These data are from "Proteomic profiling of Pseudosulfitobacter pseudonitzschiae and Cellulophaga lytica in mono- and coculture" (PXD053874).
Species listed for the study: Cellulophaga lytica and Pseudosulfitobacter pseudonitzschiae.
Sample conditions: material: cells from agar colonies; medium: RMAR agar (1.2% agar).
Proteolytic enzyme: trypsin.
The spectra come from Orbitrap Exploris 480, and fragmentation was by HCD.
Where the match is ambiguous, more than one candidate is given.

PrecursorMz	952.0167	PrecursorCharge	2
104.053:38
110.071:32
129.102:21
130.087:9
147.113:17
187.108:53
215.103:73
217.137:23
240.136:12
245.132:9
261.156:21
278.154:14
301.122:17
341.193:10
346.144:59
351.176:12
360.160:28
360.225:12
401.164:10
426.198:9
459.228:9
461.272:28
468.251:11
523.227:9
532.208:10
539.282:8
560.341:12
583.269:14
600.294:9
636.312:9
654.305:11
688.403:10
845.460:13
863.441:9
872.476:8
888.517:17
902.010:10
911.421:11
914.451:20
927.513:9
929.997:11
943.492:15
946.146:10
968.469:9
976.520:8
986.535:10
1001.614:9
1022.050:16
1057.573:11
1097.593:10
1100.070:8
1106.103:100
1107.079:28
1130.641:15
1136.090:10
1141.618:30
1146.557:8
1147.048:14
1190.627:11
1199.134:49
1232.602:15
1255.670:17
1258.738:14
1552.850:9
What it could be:
1. AAAHGDINLITLLMGAHGK - near certain
Formula: C83H139N25O24S; Theoretical neutral mass: 1902.0146 Da; Precursor mass error: +2.3 ppm; Explained intensity: 27%; Backbone bonds with an ion: 10 of 18; Protein: 2OG-Fe(II) oxygenase (Celly_2923, F0RC76); Protein positions: 191-209; Neutral mass: 1902.019 Da; Order not fixed by the main ion series: G5-D6, N8-L9, M14-A16, H17-G18
Peaks accounted for:
104.053	M immonium
110.071	H immonium
129.102	y1-18
130.087	y1-17
147.113	y1
187.108	y2-17
341.193	y3
351.176	b4
523.227	b6
539.282	b11^2
583.269	y6-17
600.294	y6
636.312	b7
845.460	y16^2
863.441	b9
872.476	y17-17^2
927.513	y9
943.492	p-17^2
976.520	b10
1552.850	y15